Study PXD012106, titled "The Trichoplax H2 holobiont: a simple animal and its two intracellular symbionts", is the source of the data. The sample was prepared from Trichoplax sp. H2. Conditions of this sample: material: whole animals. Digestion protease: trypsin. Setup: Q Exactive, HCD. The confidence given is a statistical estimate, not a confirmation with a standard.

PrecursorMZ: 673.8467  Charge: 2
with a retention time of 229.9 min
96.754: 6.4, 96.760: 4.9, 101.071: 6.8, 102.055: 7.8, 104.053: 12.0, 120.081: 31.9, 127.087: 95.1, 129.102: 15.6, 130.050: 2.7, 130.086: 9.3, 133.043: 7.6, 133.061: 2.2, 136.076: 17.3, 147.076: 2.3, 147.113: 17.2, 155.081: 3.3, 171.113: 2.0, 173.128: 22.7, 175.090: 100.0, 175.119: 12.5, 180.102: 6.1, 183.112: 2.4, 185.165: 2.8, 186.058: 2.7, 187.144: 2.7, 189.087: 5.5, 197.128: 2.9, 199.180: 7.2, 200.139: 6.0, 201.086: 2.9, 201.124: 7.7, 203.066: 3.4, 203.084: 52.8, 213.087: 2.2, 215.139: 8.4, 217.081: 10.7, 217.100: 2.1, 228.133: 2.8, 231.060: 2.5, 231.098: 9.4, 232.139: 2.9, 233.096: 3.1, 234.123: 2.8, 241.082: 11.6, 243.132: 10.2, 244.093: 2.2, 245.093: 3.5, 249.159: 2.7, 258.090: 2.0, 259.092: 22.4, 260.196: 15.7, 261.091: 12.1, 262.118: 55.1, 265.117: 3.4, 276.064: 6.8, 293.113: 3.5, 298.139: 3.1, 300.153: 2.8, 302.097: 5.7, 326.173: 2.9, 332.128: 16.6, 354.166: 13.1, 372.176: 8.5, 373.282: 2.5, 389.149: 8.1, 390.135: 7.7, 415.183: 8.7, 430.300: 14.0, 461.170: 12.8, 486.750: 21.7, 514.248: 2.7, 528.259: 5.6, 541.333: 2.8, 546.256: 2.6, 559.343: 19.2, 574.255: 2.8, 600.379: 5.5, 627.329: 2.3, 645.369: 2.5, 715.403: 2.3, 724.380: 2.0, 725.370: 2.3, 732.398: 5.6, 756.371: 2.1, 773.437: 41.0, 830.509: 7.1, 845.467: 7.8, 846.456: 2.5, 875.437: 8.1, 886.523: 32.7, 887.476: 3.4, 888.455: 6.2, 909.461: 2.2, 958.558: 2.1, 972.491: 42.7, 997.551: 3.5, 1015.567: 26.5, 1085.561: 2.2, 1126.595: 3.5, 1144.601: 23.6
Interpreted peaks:
y1 +R	175.119
y5	600.379
y6 +D	715.403
y7 +C(+57.02)	875.437
y8 +P	972.491
y8++	486.750
y9 +L	1085.561
b2 +FN	262.118
b2-NH3	245.093
a2	234.123
Q immonium	101.071
F immonium	120.081
C(cam) immonium	133.043
Best candidate: FNLPC(+57.02)DAQLLR (99%)
Modifications: carbamidomethylation on C5
Formula: C59H95N17O17S
Share of listed intensity explained: 19%
From protein: EF-hand domain-containing protein 1 (TRIADDRAFT_38534, B3SDH5)
Residues: 611-621
Stretches of unproven order: F1-N2, A7-L10